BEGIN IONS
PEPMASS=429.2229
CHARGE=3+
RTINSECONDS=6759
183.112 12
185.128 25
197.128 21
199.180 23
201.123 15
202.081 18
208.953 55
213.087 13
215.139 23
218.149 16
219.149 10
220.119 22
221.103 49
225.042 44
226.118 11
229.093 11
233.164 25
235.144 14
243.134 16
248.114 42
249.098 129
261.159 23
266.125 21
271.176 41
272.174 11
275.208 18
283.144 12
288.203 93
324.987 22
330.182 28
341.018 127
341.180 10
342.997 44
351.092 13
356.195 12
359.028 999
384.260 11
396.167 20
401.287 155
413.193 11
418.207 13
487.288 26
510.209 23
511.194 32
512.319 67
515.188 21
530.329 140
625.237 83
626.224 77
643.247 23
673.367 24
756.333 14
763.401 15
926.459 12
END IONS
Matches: {"QHFDDLEIIR": "very high"}
PTMs: none
Share of listed intensity explained: 35%
Cleavages seen: 6 of 9
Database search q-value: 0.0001
From protein: CRISPR-associated protein, CT1133 family (CT1133, Q8KDC1)
Neutral mass: 1284.647 Da
Order not fixed by the main ion series: Q1-H2, I9-R10
Peaks accounted for:
- 288.203: y2
- 401.287: y3
- 530.329: y4
- 266.125: b2
- 413.193: b3
- 643.247: b5
- 756.333: b6
- 271.176: y2-17
- 384.260: y3-17
- 512.319: y4-18
- 248.114: b2-18
- 249.098: b2-17
- 396.167: b3-17
- 510.209: b4-18
- 511.194: b4-17
- 625.237: b5-18
- 626.224: b5-17
- 515.188: internal-HFDD

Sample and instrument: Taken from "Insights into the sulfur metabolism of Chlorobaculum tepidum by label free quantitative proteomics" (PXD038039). The sample material stems from Chlorobaculum tepidum TLS. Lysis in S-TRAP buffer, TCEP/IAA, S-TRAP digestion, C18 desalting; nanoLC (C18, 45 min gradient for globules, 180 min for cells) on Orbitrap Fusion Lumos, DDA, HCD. Experimental condition: material: whole cell lysate; time: 40 hours post incubation. Enzyme: trypsin. Tandem mass spectra were obtained by HCD.